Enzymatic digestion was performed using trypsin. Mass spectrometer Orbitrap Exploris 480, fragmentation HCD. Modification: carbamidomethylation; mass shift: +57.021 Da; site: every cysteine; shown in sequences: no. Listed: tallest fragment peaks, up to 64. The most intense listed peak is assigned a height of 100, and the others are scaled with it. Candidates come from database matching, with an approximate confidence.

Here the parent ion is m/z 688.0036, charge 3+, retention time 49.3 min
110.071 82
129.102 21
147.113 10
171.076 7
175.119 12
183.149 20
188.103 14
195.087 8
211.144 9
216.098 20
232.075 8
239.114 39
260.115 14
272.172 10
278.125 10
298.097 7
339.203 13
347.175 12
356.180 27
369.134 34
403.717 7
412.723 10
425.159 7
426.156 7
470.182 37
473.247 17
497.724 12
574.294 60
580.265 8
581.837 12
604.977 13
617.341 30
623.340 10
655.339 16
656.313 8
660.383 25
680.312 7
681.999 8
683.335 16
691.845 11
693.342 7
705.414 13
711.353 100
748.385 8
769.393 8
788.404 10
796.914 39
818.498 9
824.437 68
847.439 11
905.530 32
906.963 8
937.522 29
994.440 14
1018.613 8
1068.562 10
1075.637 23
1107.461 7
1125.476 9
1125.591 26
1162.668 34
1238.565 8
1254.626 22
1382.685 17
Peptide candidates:
1. ACHTPIQEGMIIHTNSPR | 0.99
Modifications: only the fixed ones; Molecular formula: C86H140N28O27S2; Calculated mass: 2060.9884 Da; Mass error: +0.3 ppm; Bond coverage: 15 of 17; Residues whose order the peaks leave open: A1-C2, N15-S16
Matched peaks:
ion	m/z
immonium H	110.071
y1	175.119
int PI-CO	183.149
int TN-CO	188.103
int PI	211.144
int TN	216.098
b2	232.075
int HT	239.114
y2	272.172
int CH	298.097
int PIQ	339.203
y6-H2O++	347.175
y6++	356.180
b3	369.134
y7-H2O++	403.717
y7++	412.723
b4	470.182
y4	473.247
b9++	497.724
y5	574.294
b6	680.312
precursor-H2O+++	681.999
y12-NH3++	683.335
y12++	691.845
y6-H2O	693.342
y6	711.353
y13++	748.385
y14-NH3++	788.404
y14++	796.914
y7	824.437
y15++	847.439
y16-H2O++	906.963
y8	937.522
b9	994.440
y9	1068.562
b10-H2O	1107.461
b10	1125.476
y10	1125.591
b11	1238.565
y11	1254.626
y12	1382.685